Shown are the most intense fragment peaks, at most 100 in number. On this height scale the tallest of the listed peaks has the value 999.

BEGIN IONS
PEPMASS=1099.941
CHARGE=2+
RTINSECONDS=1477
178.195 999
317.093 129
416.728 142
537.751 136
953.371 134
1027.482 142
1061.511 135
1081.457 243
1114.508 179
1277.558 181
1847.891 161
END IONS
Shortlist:
#1 GDSDMDEATYSSSQDHQTPK (uncertain)
Neutral mass: 2197.867 Da
Ions assigned: y9 at 1027.482, y10 +S at 1114.508, y11 +Y at 1277.558

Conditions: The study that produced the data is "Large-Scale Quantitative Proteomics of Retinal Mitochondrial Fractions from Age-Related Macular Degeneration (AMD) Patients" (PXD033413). Species: Homo sapiens. Experimental condition: material: retinal pigment epithelium, organelle-enriched fraction; clinical group: no AMD (Minnesota Grading System stage 1). Digestion protease: trypsin. Analysis was carried out on Orbitrap Fusion Lumos.